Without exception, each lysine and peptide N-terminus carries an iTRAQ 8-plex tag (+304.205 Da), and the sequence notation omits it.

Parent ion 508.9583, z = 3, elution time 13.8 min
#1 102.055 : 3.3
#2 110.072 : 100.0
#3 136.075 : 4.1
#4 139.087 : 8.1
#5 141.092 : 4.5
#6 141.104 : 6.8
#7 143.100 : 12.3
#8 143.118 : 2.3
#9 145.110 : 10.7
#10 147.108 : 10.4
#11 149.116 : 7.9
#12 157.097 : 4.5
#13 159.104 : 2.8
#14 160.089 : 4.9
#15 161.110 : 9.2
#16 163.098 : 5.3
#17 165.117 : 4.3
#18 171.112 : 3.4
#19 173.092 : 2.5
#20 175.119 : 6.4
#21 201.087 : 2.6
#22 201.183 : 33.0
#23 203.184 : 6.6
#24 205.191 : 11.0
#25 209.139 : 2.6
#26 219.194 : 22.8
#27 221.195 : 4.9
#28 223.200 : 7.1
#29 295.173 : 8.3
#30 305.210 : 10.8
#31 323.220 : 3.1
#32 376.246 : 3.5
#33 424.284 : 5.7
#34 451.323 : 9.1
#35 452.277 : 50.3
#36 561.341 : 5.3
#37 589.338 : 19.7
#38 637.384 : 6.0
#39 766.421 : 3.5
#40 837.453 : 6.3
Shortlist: {"FHVAEEGK": "firm"}
PTMs: only the fixed ones
Formula: C55[13C]14H109N17[15N]2O19
Explained intensity: 55%
Backbone bonds with an ion: 6 of 7
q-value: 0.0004
Precursor neutral mass: 1523.853 Da
Peak assignments: 110.07 [imm(H)] | 452.28 [b1] | 589.34 [b2] | 305.21 [tag ion] | 451.32 [y1] | 295.17 [b2^2] | 837.45 [y5] | 637.38 [y3] | 424.28 [a1] | 561.34 [a2] | 766.42 [y4] | 171.11 [int(VA)] | 102.06 [imm(E)] | 201.09 [int(AE)] | 173.09 [int(AE-CO)] | 143.12 [int(VA-CO)]

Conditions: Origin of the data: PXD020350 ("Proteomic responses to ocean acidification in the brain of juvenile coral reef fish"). Sample source (organism): Acanthochromis polyacanthus. The sample: material: whole brain; time: juvenile, 5 weeks old; extract: protein, tryptic peptides, SCX fractionated; mixed channels: control and elevated CO2 (short-term, long-term, inter-generational) for sensitive and tolerant parental phenotypes. Proteins were subjected to digestion with trypsin. Instrument = Q Exactive HF.